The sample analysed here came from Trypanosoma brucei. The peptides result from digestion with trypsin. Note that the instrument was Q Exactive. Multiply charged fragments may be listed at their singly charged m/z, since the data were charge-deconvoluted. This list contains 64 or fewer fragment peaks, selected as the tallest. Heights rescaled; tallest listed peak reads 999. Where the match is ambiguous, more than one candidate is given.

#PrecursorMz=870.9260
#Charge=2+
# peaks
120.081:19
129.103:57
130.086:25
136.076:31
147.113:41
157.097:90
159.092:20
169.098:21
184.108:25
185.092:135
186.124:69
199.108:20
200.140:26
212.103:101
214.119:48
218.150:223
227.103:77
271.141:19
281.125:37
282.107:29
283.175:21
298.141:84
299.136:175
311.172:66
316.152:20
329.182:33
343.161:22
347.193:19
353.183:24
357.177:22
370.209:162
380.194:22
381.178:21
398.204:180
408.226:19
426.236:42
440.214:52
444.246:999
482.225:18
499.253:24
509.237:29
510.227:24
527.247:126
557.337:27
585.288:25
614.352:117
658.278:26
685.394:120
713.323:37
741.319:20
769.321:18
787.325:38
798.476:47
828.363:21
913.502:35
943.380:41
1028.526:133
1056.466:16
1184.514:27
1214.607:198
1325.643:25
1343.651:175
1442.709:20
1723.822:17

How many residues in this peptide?
Residues: 16.

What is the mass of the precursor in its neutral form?
The m/z less the proton mass (1.00728), all multiplied by 2, is 1739.837 Da.

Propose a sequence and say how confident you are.
SPNVEWDDIAGIPEAK (confidence 99%)

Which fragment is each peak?
129.103	y1-H2O
130.086	y1-NH3
147.113	y1
157.097	a2
159.092	imm. W
184.108	internal PN-CO
185.092	b2
186.124	internal NV-CO
199.108	internal PE-CO
200.140	y2-H2O
212.103	internal PN
214.119	internal NV
218.150	y2
227.103	internal PE
271.141	a3
281.125	b3-H2O
282.107	b3-NH3
298.141	internal PEA
299.136	b3
311.172	internal PNV
329.182	y3-H2O
343.161	internal NVE
347.193	y3
357.177	internal DIAG
370.209	a4
380.194	b4-H2O
381.178	b4-NH3
398.204	b4
426.236	y4-H2O
440.214	internal PNVE
444.246	y4
499.253	a5
509.237	b5-H2O
527.247	b5
614.352	y6
685.394	y7
713.323	b6
741.319	internal PNVEWD
798.476	y8
913.502	y9
943.380	b8
1028.526	y10
1056.466	b9
1184.514	b11
1214.607	y11
1325.643	y12-H2O
1343.651	y12
1442.709	y13

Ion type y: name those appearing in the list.
y1, y2, y3, y4, y6, y7, y8, y9, y10, y11, y12 and y13.

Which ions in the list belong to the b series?
b2, b3, b4, b5, b6, b8, b9 and b11.

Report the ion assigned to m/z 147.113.
Peak at m/z 147.113, assigned y1: the last residue (K), charge 1+.